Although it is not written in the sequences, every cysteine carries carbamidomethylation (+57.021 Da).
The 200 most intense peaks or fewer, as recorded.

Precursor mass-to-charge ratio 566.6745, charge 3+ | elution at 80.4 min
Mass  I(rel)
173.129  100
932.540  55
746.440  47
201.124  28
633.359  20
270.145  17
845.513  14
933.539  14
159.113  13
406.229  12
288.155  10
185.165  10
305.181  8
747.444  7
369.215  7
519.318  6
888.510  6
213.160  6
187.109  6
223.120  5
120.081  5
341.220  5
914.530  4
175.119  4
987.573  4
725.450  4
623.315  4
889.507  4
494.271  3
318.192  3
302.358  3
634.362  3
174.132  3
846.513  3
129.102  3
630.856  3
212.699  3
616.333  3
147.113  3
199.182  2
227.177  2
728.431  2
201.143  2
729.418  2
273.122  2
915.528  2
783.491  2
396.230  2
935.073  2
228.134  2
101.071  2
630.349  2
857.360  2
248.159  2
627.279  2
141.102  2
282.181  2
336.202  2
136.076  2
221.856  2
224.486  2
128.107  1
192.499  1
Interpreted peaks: 101.071 = Imm-Q | 136.076 = Imm-Y | 175.119 = y1 | 185.165 = a2 | 213.160 = b2 | 630.349 = y11^2 | 630.856 = y11^2+i | 725.450 = y6 | 888.510 = y7 | 889.507 = y7+i | 987.573 = y8
Best hit: LVLLSGQVYTALHKR, probability 0.90
Chemical formula: C78H132N22O20
Intensity explained: 9%
Precursor neutral mass: 1697.002 Da
Residues the ladder does not order: L1-V2, S5-Q7, T10-K14
Another precursor seems to contribute: SLSVLNLTGTK, 2+, precursor 566.83. Ions: 147.113 = y1 | 201.124 = b2 | 248.159 = y2 | 288.155 = b3 | 305.181 = y3 | 406.229 = y4 | 519.318 = y5 | 633.359 = y6 | 746.440 = y7 | 845.513 = y8 | 932.540 = y9

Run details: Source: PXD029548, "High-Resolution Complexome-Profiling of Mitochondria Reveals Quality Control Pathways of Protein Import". The sample was sourced from Saccharomyces cerevisiae. Conditions of this sample: material: isolated mitochondria; extract: digitonin-solubilised protein complexes, blue native gel slice; fraction: gel slice 113. Proteins were proteolysed with trypsin. The spectra were recorded on Orbitrap Exploris 480.